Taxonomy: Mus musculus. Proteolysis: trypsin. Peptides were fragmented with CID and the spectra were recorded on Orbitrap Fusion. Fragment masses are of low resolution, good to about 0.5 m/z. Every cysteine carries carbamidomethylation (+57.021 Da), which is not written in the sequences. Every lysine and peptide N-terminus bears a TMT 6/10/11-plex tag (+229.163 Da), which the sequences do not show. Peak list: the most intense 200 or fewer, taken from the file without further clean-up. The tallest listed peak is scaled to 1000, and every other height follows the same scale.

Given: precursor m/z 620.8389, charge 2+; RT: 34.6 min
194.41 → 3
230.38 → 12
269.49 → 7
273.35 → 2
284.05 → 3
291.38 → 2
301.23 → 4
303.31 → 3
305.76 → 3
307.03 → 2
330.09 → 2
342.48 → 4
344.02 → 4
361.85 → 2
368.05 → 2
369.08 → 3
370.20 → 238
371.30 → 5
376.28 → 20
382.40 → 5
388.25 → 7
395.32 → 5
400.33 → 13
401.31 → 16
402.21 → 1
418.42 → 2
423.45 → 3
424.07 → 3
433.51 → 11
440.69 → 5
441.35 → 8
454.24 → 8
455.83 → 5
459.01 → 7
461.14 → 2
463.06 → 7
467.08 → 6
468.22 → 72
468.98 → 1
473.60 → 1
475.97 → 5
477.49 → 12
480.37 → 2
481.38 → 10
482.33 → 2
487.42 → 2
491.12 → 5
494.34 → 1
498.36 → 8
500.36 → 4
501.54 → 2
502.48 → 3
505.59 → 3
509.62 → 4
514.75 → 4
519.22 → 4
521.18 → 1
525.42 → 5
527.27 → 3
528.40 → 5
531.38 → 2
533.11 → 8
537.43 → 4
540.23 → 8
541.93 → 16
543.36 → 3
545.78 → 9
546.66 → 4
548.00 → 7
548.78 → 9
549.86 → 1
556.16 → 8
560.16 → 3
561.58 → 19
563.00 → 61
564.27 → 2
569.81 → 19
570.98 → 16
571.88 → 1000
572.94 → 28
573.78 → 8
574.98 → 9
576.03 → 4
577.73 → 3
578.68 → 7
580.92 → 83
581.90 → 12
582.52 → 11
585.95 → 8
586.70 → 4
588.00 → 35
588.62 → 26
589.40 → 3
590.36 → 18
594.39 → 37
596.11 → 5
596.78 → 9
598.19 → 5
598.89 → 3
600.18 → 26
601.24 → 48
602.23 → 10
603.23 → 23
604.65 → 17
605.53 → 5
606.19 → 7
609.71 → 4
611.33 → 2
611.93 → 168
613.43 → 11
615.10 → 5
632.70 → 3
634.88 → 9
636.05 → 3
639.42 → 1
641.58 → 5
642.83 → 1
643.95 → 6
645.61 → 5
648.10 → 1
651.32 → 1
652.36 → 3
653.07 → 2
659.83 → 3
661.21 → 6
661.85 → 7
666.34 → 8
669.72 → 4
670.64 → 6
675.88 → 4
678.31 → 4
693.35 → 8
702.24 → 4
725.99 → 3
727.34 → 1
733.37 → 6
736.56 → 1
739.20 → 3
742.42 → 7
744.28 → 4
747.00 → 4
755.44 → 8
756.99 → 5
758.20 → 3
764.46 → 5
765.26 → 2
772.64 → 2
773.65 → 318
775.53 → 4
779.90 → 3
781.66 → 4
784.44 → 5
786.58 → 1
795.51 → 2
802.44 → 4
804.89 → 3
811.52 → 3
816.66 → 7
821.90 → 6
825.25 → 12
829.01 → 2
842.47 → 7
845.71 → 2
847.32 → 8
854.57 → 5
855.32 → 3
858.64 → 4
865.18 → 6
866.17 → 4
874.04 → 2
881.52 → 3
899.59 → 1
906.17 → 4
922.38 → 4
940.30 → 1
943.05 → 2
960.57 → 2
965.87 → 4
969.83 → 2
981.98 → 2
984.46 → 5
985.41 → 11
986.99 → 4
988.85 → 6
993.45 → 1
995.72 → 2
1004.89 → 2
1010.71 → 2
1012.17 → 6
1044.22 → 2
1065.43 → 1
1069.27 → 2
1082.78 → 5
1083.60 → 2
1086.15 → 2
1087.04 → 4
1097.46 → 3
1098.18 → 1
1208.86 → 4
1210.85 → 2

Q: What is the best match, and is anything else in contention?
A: AS[Phospho]PQATK
ID confidence: 90%

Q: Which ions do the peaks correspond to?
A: b2-H3PO4 = 370.20 | b2-H3PO4 isotope = 371.30 | b2 = 468.22 | precursor-H3PO4++ = 571.88 | precursor-H2O++ = 611.93 | y5 = 773.65

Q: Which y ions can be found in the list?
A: y5.

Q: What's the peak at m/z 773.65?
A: At m/z 773.65: y5, corresponding to the last 5 residues (PQATK), charge 1+.